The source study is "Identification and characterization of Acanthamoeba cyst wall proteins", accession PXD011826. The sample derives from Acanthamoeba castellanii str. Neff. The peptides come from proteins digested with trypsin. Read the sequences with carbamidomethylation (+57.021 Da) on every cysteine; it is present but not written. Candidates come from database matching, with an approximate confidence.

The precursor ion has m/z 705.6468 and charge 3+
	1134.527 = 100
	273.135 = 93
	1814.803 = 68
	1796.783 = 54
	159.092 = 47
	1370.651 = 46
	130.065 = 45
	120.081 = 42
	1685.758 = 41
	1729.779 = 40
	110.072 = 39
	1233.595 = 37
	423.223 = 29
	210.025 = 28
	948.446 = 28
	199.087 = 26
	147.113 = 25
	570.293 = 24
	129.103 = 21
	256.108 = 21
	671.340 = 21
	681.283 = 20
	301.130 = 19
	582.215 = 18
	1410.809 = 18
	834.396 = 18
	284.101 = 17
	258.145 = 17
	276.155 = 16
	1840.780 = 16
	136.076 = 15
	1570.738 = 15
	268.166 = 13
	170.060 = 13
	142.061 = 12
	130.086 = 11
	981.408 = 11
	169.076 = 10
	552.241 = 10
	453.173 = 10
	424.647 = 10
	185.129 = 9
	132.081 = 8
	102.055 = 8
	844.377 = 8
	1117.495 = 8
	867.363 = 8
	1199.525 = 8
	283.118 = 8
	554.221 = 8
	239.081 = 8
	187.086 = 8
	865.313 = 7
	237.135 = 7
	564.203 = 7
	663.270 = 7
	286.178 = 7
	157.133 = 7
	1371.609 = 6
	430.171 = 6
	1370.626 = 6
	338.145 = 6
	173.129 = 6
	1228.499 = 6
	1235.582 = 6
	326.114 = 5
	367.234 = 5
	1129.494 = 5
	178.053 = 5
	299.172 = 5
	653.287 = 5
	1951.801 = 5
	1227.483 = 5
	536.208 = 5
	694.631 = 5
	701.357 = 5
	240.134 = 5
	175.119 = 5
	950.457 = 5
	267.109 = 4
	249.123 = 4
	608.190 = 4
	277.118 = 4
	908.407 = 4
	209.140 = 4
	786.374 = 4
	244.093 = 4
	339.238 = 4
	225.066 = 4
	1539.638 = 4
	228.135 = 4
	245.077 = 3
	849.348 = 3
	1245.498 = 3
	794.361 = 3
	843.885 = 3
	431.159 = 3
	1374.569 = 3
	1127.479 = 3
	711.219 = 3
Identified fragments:
102.055: Imm-E
110.072: Imm-H
120.081: Imm-F
129.103: y1-H2O
130.086: y1-NH3
136.076: Imm-Y
147.113: y1
159.092: Imm-W
209.140: internal HV-CO
237.135: internal HV
245.077: internal ED
249.123: internal TF
258.145: y2-H2O
267.109: internal EH
273.135: a2
276.155: y2
277.118: internal FE
283.118: b2-H2O
284.101: b2-NH3
301.130: b2
338.145: internal AEH
423.223: y3
430.171: b3
431.159: internal WED
453.173: internal DAEH
570.293: y4
671.340: y5
834.396: y6
865.313: b7-NH3
948.446: y7
981.408: b8
1117.495: y8-NH3
1134.527: y8
1233.595: y9
1370.651: y10
1570.738: y12
1685.758: y13
1796.783: y14-H2O
1814.803: y14
1951.801: b15-NH3
First choice: NWEDAEHVWNYTFFEK
Assignment confidence: confident, 98%
Modifications: none
Chemical formula: C100H127N23O29
Theoretical neutral mass: 2113.9170 Da
Error: +0.7 ppm
Bonds covered: 13 of 15
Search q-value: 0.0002
From protein: Actin-related protein 2 (ACA1_074650, L8HGQ4)
Protein positions: 80-95
Organism: Acanthamoeba castellanii
Neutral mass: 2113.919 Da
Order taken from the database: N1-W2, A5-E6